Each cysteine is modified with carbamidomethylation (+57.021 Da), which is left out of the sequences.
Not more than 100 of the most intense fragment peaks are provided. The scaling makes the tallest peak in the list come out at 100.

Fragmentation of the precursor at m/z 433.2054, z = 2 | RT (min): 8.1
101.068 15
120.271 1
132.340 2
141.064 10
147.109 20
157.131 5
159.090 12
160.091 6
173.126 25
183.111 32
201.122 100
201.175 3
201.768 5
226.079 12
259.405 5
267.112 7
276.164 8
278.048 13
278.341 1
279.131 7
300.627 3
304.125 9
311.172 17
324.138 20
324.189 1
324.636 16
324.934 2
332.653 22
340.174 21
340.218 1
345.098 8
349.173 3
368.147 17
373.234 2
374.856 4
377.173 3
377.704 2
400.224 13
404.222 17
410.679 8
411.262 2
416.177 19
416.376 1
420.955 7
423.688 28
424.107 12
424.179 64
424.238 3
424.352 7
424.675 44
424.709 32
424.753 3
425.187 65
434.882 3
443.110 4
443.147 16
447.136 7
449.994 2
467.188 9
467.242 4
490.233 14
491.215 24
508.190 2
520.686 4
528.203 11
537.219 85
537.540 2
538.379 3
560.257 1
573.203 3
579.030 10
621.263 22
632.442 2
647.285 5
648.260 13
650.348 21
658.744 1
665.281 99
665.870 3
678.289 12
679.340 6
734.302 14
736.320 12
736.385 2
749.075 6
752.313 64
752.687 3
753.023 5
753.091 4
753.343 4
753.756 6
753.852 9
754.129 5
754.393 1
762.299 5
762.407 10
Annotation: 537.219 -> y4+; 665.281 -> y5+; 752.313 -> y6+; 201.122 -> b2+; 400.224 -> b4+; 560.257 -> b5+; 648.260 -> y5-NH3+; 324.636 -> y5-NH3++; 734.302 -> y6-H2O+; 368.147 -> y6-NH3++; 183.111 -> b2-H2O+; 311.172 -> b3-H2O+; 173.126 -> a2+
Matches:
#1 LSQACMR | high, 98%
Modified residues: only the fixed ones
Chemical formula: C33H60N12O11S2
Monoisotopic mass: 864.3946 Da
Precursor mass error: +1.9 ppm
Matched intensity: 38%
Backbone bonds with an ion: 5 of 6
Protein: 3-hydroxyisobutyryl-CoA hydrolase, mitochondrial (HIBCH, Q6NVY1)
Taxon: Homo sapiens
Measured neutral mass: 864.396 Da
Order not fixed by the main ion series: M6-R7

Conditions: Species: Homo sapiens. Recorded for this sample: strain: HepaRG; material: differentiated HepaRG cells; genotype: vector control. Digested with trypsin. Instrument: 6550 iFunnel Q-TOF LC/MS.